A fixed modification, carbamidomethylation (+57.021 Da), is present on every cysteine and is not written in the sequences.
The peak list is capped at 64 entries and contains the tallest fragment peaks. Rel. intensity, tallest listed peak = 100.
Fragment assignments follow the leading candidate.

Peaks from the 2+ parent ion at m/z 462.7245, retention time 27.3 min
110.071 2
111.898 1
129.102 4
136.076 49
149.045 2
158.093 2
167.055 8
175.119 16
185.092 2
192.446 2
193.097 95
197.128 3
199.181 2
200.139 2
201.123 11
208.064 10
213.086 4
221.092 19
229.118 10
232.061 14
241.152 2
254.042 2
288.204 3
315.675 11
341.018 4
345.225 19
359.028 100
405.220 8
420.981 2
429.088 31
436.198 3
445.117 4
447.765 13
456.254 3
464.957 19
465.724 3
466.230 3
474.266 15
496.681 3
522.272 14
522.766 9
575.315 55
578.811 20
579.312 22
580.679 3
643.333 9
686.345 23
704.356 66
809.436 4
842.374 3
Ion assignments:
y1: 175.119
y2: 288.204
y3: 345.225
y4: 474.266
y5: 575.315
y6: 704.356
b2: 221.092
y1-17: 158.093
y4-18: 456.254
y6-18: 686.345
a2: 193.097
imm. Y: 136.076
Best candidate: GYETEGIR [very high]
Mods: none; Chemical formula: C39H61N11O15; Share of listed intensity explained: 50%; Protein: DNA replication licensing factor MCM6 (MCM6, Q14566); Position in protein: 275-282; Organism: Homo sapiens

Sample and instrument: organism=Homo sapiens. Fragmentation: HCD.